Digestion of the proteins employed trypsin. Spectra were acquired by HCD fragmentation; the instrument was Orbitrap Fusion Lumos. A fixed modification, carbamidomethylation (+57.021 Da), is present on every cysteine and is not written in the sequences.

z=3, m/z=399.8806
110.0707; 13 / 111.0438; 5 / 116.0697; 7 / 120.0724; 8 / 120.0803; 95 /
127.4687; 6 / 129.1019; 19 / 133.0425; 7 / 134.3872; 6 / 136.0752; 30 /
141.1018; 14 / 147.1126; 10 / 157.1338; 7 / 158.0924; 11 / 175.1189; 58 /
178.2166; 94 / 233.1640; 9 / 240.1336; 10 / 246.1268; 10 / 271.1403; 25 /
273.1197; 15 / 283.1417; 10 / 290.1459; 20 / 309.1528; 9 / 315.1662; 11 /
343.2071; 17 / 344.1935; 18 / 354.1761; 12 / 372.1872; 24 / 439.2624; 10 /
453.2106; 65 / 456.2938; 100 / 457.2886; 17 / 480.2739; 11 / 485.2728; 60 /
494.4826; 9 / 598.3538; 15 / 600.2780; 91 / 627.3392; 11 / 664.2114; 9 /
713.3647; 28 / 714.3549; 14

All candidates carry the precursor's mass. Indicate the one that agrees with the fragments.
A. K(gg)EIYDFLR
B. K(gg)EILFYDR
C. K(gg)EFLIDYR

(B)
b and y ions with a match: 4 for A, 8 for B and 3 for C.

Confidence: 0.99
Labelled peaks: y1 (175.12) | y2 (290.15) | y3 (453.21) | y4 (600.28) | y5 (713.36) | b2 (372.19) | b3 (485.27) | b4 (598.35) | y1-NH3 (158.09) | y2-NH3 (273.12) | b2-H2O (354.18) | a2 (344.19) | Imm-F (120.08) | Imm-Y (136.08)